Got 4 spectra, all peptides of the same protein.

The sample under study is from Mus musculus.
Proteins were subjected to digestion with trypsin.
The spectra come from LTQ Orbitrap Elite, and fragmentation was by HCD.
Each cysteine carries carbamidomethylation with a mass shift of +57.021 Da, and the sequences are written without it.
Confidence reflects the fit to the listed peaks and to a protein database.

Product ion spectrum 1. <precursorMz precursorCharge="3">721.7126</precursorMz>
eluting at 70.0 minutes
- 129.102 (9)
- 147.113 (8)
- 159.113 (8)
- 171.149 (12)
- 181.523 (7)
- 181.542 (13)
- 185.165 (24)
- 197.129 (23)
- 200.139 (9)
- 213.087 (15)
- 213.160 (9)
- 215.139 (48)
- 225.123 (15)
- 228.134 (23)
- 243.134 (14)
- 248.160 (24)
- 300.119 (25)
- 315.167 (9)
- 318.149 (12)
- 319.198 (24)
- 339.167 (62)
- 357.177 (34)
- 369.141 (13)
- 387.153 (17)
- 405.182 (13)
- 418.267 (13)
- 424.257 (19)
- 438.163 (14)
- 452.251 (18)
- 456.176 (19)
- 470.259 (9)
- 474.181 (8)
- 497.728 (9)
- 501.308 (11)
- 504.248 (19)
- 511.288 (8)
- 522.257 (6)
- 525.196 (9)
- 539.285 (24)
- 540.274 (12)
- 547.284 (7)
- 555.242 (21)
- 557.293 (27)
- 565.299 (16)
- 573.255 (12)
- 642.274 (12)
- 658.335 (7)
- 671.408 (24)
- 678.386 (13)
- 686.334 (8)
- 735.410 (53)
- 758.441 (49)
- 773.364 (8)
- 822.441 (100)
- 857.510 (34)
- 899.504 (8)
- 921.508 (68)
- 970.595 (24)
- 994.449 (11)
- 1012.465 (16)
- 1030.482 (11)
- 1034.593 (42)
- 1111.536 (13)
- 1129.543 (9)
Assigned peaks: 147.113 y1 +K; 248.160 y2 +T; 319.198 y3 +A; 418.267 y4 +V; 565.299 y5 +M(ox); 678.386 y6 +L; 735.410 y7 +G; 822.441 y8 +S; 921.508 y9 +V; 1034.593 y10 +I; 243.134 b2 +EI; 357.177 b3 +N; 470.259 b4 +L; 557.293 b5 +S; 1129.543 b11; 129.102 y1-18; 501.308 y5-64; 671.408 y7-64; 758.441 y8-64; 857.510 y9-64; 970.595 y10-64; 225.123 b2-18; 339.167 b3-18; 452.251 b4-18; 539.285 b5-18; 1012.465 b10-18; 1111.536 b11-18; 215.139 a2; 185.165 int VI-28; 200.139 int IN-28; 213.087 int PD; 213.160 int VI; 228.134 int IN; 300.119 int SPD; 315.167 int NLS; 318.149 int GLM(ox); 387.153 int SPDS; 405.182 int SGLM(ox); 474.181 int PDSSS; 573.255 int PDSSSV
Call: EINLSPDSSSVIVSGLM(ox)VATK (confident, 99%)

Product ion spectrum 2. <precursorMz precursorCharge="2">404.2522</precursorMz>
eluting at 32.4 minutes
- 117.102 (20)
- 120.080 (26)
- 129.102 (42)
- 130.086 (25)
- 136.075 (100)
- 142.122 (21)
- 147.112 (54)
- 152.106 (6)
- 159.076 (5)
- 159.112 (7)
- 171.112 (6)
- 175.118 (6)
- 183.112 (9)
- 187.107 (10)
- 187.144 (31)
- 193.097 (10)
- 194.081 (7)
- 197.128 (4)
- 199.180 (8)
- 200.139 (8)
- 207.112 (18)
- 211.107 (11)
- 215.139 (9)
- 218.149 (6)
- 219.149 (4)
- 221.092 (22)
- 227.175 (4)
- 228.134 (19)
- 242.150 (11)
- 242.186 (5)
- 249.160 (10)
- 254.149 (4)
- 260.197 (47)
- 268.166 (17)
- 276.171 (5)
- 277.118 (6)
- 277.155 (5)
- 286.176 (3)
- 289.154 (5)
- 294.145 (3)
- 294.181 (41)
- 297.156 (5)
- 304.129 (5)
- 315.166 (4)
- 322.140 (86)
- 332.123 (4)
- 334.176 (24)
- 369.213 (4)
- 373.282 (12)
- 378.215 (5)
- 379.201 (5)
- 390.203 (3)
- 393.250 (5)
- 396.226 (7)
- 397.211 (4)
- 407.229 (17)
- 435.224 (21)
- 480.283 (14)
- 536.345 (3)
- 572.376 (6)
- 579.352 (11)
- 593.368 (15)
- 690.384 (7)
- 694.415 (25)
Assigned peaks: 147.112 y1 +K; 260.197 y2 +I; 373.282 y3 +I; 536.345 y4 +Y; 593.368 y5 +G; 694.415 y6 +T; 215.139 b2 +IT; 435.224 b4 +GY; 129.102 y1-18; 130.086 y1-17; 242.186 y2-18; 197.128 b2-18; 254.149 b3-18; 187.144 a2; 407.229 a4; 304.129 int TGY-18; 322.140 int TGY; 334.176 int GYI; 136.075 imm. Y
Call: ITGYIIK (confident, 99%)

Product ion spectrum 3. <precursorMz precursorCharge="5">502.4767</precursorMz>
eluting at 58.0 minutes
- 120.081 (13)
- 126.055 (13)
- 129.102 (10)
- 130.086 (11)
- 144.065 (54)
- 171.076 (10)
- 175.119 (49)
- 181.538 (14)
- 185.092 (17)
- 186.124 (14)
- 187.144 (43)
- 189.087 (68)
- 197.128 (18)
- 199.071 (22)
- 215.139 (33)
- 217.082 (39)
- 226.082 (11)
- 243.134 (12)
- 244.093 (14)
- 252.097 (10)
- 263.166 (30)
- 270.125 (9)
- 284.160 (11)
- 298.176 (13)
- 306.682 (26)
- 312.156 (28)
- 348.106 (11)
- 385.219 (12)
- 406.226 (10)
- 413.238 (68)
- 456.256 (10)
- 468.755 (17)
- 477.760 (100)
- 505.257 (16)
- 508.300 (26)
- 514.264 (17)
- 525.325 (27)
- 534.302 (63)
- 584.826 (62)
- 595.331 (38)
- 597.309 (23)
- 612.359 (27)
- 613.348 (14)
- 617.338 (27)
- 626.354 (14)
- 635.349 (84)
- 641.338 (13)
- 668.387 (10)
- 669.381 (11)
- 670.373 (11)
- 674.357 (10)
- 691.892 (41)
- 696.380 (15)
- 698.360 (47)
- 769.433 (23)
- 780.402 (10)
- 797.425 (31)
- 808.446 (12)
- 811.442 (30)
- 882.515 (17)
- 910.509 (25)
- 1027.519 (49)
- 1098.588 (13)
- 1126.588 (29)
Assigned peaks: 175.119 y1 +R; 525.325 y4 +PPR; 263.166 y4^2; 612.359 y5 +S; 306.682 y5^2; 413.238 y7^2 +NV; 477.760 y8^2 +E; 534.302 y9^2 +L; 584.826 y10^2 +T; 635.349 y11^2 +T; 691.892 y12^2 +I; 217.082 b2 +DT; 1027.519 b10; 514.264 b10^2; 1126.588 b11 +V; 508.300 y4-17; 595.331 y5-17; 808.446 y7-17; 468.755 y8-18^2; 199.071 b2-18; 312.156 b3-18; 505.257 b10-18^2; 189.087 a2; 1098.588 a11; 185.092 int SP; 187.144 int TL-28; 197.128 int TL-18; 215.139 int TL; 226.082 int EN-18; 243.134 int LE; 244.093 int EN; 284.160 int VSP
Call: DTLTSRPAQGVITTLENVSPPRR (confident, 99%)

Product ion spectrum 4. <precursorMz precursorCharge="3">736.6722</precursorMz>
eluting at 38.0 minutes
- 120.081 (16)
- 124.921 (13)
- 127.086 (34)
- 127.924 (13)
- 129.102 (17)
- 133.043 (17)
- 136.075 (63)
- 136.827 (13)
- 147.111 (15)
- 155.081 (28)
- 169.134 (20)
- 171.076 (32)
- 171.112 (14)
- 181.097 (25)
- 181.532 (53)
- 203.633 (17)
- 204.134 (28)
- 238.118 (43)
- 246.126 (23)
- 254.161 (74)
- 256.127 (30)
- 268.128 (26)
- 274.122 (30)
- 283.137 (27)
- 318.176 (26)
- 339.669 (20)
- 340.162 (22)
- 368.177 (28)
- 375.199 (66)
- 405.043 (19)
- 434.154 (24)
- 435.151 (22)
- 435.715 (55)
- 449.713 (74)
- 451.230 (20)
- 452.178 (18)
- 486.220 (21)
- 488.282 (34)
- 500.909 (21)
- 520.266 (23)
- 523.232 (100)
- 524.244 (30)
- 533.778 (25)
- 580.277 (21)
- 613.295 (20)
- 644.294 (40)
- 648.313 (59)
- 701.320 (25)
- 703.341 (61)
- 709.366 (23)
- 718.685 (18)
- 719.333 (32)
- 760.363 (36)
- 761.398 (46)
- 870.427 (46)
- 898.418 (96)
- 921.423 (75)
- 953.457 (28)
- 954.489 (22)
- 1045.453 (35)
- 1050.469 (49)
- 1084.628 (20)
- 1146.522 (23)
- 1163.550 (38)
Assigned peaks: 147.111 y1 +K; 204.134 y2 +G; 318.176 y3 +N; 375.199 y4 +G; 488.282 y5 +L; 648.313 y6 +C; 761.398 y7 +L; 921.423 y8 +C; 1050.469 y9 +E; 1163.550 y10 +L; 254.161 b2 +RP; 520.266 b4 +HE; 339.669 b6^2 +TG; 368.177 b7^2 +G; 898.418 b8 +Y; 449.713 b8^2; 1045.453 b9 +M(ox); 523.232 b9^2; 644.294 b11^2 +LE; 129.102 y1-18; 1146.522 y10-17; 171.112 int LG; 246.126 int CL-28; 274.122 int CL; 434.154 int CLC; 133.043 imm. C(cam); 136.075 imm. Y
Call: RPHETGGYM(ox)LECLCLGNGK (confident, 99%)

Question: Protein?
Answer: Fibronectin (Fn1, P11276).